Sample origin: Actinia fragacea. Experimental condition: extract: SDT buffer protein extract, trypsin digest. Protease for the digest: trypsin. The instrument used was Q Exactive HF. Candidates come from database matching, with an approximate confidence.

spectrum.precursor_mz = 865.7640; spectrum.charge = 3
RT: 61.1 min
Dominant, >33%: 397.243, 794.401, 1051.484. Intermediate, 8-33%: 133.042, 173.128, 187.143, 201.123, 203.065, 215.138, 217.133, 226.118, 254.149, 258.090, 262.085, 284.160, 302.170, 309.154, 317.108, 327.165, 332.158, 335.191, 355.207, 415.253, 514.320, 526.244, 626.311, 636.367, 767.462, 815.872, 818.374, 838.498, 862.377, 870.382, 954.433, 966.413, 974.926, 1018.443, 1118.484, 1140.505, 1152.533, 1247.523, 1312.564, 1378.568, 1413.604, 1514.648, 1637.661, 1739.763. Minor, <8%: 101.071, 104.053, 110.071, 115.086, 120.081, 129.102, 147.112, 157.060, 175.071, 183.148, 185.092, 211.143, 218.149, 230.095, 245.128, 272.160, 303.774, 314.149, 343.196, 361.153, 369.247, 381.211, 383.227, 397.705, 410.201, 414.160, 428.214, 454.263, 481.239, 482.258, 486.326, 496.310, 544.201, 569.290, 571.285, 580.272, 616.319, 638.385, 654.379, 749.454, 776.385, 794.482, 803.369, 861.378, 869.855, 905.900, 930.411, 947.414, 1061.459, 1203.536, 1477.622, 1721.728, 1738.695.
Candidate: SITLVGTLAPQTTC(cam)TPC(cam)PAGSFSTK
How sure: near certain, 99%
Share of listed intensity explained: 62%
Cleavages seen: 18 of 24
Protein: UPF0577 protein KIAA1324-like (LOC116295656, A0A6P8HVN7)
Measured neutral mass: 2594.270 Da
Order not shown by the fragments: S1-I2, G6-L8, P10-Q11, P18-A19, S23-T24
Ions assigned: 147.112 is y1+, 335.191 is y3+, 482.258 is y4+, 569.290 is y5+, 626.311 is y6+, 794.401 is y8+, 397.705 is y8++, 954.433 is y9+, 1051.484 is y10+, 526.244 is y10++, 1152.533 is y11+, 1312.564 is y12+, 1413.604 is y13+, 1514.648 is y14+, 1739.763 is y16+, 870.382 is y16++, 905.900 is y17++, 201.123 is b2+, 302.170 is b3+, 415.253 is b4+, 514.320 is b5+, 129.102 is y1-H2O+, 776.385 is y8-H2O+, 861.378 is y16-H2O++, 284.160 is b3-H2O+, 397.243 is b4-H2O+, 496.310 is b5-H2O+, 654.379 is b7-H2O+, 767.462 is b8-H2O+, 838.498 is b9-H2O+, 173.128 is a2+, 486.326 is a5+, 187.143 is internal-IT-CO, 215.138 is internal-IT, 226.118 is internal-PQ, 230.095 is internal-PC(cam)-CO, 254.149 is internal-GTL-H2O, 258.090 is internal-PC(cam), 262.085 is internal-TC(cam), 272.160 is internal-GTL, 309.154 is internal-PQT-H2O, 327.165 is internal-PQT, 343.196 is internal-GTLA, 383.227 is internal-TLAP, 428.214 is internal-PQTT, 101.071 is imm(Q), 120.081 is imm(F), 133.042 is imm(C(cam))